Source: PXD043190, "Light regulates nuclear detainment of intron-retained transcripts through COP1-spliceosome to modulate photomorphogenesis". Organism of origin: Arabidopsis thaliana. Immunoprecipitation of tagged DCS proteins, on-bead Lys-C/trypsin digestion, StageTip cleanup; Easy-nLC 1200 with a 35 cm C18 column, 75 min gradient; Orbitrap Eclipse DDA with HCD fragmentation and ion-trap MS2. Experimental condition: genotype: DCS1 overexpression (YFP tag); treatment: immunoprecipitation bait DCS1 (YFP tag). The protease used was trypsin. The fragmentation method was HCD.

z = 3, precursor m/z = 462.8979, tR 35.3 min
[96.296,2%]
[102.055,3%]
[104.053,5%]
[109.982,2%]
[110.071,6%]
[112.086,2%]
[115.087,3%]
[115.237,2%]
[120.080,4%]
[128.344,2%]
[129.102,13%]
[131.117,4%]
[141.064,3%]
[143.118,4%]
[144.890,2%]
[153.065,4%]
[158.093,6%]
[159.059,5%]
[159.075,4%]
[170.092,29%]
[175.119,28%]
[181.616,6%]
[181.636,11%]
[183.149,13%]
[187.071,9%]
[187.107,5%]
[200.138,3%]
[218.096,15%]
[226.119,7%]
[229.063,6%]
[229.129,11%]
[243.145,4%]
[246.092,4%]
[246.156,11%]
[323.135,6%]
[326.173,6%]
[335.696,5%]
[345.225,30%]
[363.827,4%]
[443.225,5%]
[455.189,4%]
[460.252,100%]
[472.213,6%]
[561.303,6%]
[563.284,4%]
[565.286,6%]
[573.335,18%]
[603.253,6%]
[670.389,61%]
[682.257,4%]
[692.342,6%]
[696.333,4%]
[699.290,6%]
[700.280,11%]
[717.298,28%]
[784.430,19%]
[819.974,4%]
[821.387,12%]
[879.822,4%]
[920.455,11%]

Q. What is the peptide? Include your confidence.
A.
  NMDNKNPIDVAR (prob. 99%)

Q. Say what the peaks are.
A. 460.25 is y4; 670.39 is y6; 345.23 is y3; 717.30 is b6; 175.12 is y1; 784.43 is y7; 573.34 is y5; 218.10 is a2; 229.13 is y2-NH3; 700.28 is b6-NH3; 246.16 is y2; 603.25 is b5; 472.21 is DNKN internal; 158.09 is y1-NH3; 699.29 is b6-H2O; 326.17 is PID internal; 229.06 is b2-NH3; 104.05 is Imm-M; 335.70 is y6 2+; 443.23 is y4-NH3; 246.09 is b2; 243.15 is NK internal; 112.09 is Imm-R-NH3

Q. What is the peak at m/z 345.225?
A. Ion: y3. m/z: 345.225. Corresponds to the last 3 residues (VAR), charge 1+.

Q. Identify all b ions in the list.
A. b2, b5 and b6.

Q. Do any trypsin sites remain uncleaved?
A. 1, C-terminal to K5.